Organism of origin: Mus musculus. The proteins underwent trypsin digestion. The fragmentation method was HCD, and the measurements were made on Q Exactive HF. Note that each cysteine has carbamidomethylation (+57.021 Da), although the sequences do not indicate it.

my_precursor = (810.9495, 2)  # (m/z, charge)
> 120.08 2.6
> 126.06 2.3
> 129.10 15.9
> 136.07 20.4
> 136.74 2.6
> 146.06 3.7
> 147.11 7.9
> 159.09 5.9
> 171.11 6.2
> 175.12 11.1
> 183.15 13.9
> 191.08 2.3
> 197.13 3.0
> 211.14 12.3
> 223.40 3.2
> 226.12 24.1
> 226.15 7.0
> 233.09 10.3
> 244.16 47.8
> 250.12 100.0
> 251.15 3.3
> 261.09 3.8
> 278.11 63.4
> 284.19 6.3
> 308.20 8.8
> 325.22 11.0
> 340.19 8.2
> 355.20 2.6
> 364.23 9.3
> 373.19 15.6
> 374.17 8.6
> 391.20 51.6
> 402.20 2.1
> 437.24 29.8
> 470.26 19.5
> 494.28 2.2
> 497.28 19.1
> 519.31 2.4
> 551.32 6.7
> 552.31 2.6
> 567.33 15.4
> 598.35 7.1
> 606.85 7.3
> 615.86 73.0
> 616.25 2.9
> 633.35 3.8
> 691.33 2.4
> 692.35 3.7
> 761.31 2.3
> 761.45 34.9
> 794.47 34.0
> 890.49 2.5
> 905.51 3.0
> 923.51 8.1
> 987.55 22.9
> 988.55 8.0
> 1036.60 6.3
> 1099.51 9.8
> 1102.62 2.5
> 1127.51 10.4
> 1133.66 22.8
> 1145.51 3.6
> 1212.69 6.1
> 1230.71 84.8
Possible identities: {"NYLPPLEPVKPEPK": "99%"}
Molecular formula: C77H121N17O21
Precursor mass error: -4.8 ppm
Intensity explained: 76%
Backbone bonds with an ion: 10 of 13
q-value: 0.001
Protein match: RNA-binding protein 27 (Rbm27, Q5SFM8)
Neutral mass: 1619.884 Da
Peaks accounted for: y1 at 147.11 | y2 at 244.16 | y4 at 470.26 | y5 at 598.35 | y7 at 794.47 | y8 at 923.51 | y9 at 1036.60 | y10 at 1133.66 | y10(2+) at 567.33 | y11 at 1230.71 | y11(2+) at 615.86 | b2 at 278.11 | b3 at 391.20 | y1-18 at 129.10 | y2-18 at 226.15 | y3-18 at 355.20 | y8-18 at 905.51 | y11-18 at 1212.69 | y11-18(2+) at 606.85 | b2-17 at 261.09 | b3-18 at 373.19 | b3-17 at 374.17 | a2 at 250.12 | internal LP-28 at 183.15 | internal PV at 197.13 | internal LP at 211.14 | internal LPP at 308.20 | internal PVK at 325.22 | internal PLE at 340.19 | internal PPLE at 437.24 | internal PVKPE at 551.32 | Y immonium at 136.07